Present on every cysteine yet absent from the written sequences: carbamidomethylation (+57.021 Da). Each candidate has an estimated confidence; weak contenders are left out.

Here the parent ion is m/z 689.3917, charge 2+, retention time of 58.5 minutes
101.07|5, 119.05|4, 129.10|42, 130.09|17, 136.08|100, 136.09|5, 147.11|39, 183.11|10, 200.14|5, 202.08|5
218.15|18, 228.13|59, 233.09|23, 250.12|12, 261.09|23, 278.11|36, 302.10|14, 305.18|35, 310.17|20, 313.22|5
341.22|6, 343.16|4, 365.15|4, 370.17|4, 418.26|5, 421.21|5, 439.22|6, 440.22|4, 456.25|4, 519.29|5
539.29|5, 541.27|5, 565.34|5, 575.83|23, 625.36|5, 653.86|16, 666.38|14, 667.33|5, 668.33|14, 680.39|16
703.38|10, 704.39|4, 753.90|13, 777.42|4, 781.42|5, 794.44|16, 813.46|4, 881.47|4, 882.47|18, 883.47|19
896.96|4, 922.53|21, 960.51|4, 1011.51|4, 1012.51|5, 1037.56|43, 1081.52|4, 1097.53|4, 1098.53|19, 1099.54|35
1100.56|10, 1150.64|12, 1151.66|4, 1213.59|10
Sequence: AGVIDKQTFLSAK
Estimated confidence: 99%
PTMs: none; Error: +1.8 ppm; Intensity explained: 45%; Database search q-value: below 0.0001; Protein: Cytosolic protein (BSQ49_07720, A0A3S6QQW3); Location: 40-52; Residues whose order the peaks leave open: A1-G2
Assigned peaks: 101.07 = a2, 129.10 = y1-H2O, 130.09 = y1-NH3, 147.11 = y1, 200.14 = a3, 218.15 = y2, 228.13 = b3, 305.18 = y3, 313.22 = a4, 341.22 = b4, 418.26 = y4, 456.25 = b5, 519.29 = y9++, 565.34 = y5, 575.83 = y10++, 625.36 = y11++, 666.38 = y6, 680.39 = prec-H2O++, 777.42 = y7-NH3, 794.44 = y7, 922.53 = y8, 960.51 = b9, 1037.56 = y9, 1150.64 = y10

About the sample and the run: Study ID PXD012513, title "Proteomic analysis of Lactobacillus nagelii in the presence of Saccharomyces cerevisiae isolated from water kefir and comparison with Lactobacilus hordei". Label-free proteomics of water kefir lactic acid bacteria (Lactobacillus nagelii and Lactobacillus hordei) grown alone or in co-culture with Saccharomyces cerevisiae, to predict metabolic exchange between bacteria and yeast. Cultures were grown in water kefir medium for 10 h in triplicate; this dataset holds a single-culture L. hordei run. The sample: organism: Liquorilactobacillus hordei; strain: TMW 1.1822; material: whole culture cells; treatment: none (single culture); time: 10 hour; medium: water kefir medium. Enzymatic digestion was performed using trypsin. Measured on Q Exactive HF (HCD).